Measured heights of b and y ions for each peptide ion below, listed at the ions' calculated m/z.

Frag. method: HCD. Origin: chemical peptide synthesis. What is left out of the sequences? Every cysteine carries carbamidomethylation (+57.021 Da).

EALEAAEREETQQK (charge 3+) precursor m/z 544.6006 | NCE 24
201.0870:7 [b2]
314.1711:4 [b3]
459.7356:4 [y7^2]
504.2776:3 [y4]
524.2569:12 [y8^2]
559.7755:44 [y9^2]
595.2940:100 [y10^2]
659.8153:69 [y11^2]
716.3574:27 [y12^2]
751.8759:4 [y13^2]

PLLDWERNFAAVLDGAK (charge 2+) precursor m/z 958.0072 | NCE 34
147.1128:52 [y1]
211.1441:36 [b2]
218.1499:21 [y2]
275.1714:100 [y3]
324.2282:12 [b3]
390.1983:40 [y4]
439.2551:19 [b4]
503.2824:35 [y5]
512.7642:9 [b8^2]
586.2984:13 [b9^2]
602.3508:10 [y6]
621.8170:42 [b10^2]
657.3355:58 [b11^2]
673.3879:16 [y7]
738.8834:16 [y13^2]
852.9388:8 [y15^2]
909.4809:11 [y16^2]
910.4781:8 [b7]
1171.5895:12 [b9]
1242.6266:22 [b10]
1313.6637:42 [b11]
1412.7321:30 [b12]
1525.8162:10 [b13]
1591.7864:7 [y14]
1640.8431:36 [b14]

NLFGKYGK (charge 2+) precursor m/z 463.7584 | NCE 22
147.1128:2 [y1]
204.1343:2 [y2]
228.1343:41 [b2]
350.1949:6 [y6^2]
367.1976:4 [y3]
375.2027:11 [b3]
406.7369:13 [y7^2]
552.3140:30 [y5]
699.3824:100 [y6]
780.4039:2 [b7]
812.4665:2 [y7]

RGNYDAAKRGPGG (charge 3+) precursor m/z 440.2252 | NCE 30
230.1135:4 [y3]
286.1692:11 [y6^2]
287.1350:4 [y4]
303.6352:8 [b5^2]
321.6877:29 [y7^2]
328.1728:30 [b3]
357.2063:97 [y8^2]
414.7198:4 [y9^2]
443.2361:21 [y5]
491.2361:32 [b4]
516.7703:4 [b9^2]
545.2811:3 [b10^2]
571.3311:40 [y6]
581.7836:5 [y12^2]
606.2631:100 [b5]
642.3682:38 [y7]
677.3002:26 [b6]
713.4053:25 [y8]
748.3373:6 [b7]
828.4323:7 [y9]